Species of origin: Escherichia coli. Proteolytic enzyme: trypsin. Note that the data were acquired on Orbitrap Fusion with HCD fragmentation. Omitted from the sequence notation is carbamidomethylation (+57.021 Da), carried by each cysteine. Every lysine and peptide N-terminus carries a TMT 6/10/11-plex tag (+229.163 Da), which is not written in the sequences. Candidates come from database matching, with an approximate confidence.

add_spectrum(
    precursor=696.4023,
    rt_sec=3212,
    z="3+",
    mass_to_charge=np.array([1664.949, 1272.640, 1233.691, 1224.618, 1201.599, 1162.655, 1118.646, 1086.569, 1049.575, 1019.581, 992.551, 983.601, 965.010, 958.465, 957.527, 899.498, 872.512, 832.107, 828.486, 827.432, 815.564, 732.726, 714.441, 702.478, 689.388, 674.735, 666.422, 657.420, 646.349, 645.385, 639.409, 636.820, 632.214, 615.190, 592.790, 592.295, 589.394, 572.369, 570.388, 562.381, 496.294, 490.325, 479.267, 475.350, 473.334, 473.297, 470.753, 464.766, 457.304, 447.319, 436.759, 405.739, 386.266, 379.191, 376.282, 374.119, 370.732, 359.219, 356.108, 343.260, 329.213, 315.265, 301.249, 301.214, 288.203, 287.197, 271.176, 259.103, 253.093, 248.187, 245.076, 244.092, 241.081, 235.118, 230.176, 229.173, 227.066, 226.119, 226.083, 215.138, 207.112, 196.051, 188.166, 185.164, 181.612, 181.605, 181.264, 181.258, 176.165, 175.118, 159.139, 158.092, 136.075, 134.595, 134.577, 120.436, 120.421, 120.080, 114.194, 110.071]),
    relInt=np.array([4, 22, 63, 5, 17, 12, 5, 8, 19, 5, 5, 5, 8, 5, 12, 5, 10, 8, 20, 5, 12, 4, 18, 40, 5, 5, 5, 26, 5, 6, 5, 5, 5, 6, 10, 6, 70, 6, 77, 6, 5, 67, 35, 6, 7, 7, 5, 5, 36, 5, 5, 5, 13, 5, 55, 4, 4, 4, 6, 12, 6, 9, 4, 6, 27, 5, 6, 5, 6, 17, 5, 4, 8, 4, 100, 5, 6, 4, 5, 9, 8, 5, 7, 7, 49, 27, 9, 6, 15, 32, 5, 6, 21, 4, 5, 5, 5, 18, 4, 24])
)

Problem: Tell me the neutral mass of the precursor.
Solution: M = (m/z − 1.00728) × 3 = 2086.185 Da.

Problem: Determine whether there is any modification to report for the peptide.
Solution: Negative.

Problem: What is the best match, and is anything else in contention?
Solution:
1. GVAISGNEEDALLVNK 99%

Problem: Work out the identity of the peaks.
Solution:
* 287.197 = b1
* 376.282 = y1
* 386.266 = b2
* 457.304 = b3
* 473.297 = y2-NH3
* 490.325 = y2
* 570.388 = b4
* 572.369 = y3-NH3
* 589.394 = y3
* 639.409 = b5-H2O
* 657.420 = b5
* 702.478 = y4
* 714.441 = b6
* 815.564 = y5
* 828.486 = b7
* 957.527 = b8
* 1086.569 = b9
* 1201.599 = b10
* 1272.640 = b11

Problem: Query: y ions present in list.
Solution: y1, y2, y3, y4 and y5.

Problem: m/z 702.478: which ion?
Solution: You are looking at y4 at m/z 702.478, which corresponds to the last 4 residues (LVNK), charge 1+.

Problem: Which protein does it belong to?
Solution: Universal stress protein D (uspD, P67090), residues 7 to 22.

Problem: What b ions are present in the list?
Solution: b1, b2, b3, b4, b5, b6, b7, b8, b9, b10 and b11.